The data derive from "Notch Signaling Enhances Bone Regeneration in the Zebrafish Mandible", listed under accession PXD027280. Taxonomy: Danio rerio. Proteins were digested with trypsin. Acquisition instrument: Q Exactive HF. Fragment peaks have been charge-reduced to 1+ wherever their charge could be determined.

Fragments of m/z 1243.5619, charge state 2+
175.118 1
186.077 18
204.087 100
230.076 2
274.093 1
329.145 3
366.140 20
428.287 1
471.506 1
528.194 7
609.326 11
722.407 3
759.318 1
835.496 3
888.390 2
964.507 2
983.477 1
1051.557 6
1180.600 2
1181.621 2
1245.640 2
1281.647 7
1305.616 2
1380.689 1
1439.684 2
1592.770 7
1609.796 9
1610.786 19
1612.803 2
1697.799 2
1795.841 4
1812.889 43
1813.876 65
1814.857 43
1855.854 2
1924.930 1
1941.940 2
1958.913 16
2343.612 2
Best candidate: DN(HexNAc2Hex2Fuc1)VTESELLGYLEK
Posterior probability: 0.90
Close rivals: none in contention
Chemical formula: C104H168N18O51; Calculated mass: 2485.1106 Da; Error: -0.5 ppm; Explained intensity: 60%; Protein match: Prosaposin (psap, E7FCT1); Protein's organism: Danio rerio; Order not shown by the fragments: D1-N2, S6-E7, G10-K14
Ions assigned:
175.118 1 ?
186.077 18 HexNAc-H2O
204.087 100 HexNAc
230.076 2 b2
274.093 1 ?
329.145 3 b3
366.140 20 HexHexNAc
428.287 1 ?
471.506 1 ?
528.194 7 Hex2HexNAc
609.326 11 y5
722.407 3 y6
759.318 1 ?
835.496 3 y7
888.390 2 b8
964.507 2 ?
983.477 1 b9-H2O
1051.557 6 y9
1180.600 2 y10
1181.621 2 ?
1245.640 2 ?
1281.647 7 y11
1305.616 2 ?
1380.689 1 ?
1439.684 2 ?
1592.770 7 ?
1609.796 9 Y0
1610.786 19 ?
1612.803 2 ?
1697.799 2 ?
1795.841 4 ?
1812.889 43 Y1
1813.876 65 ?
1814.857 43 ?
1855.854 2 ?
1924.930 1 ?
1941.940 2 ?
1958.913 16 Y1+Fuc
2343.612 2 ?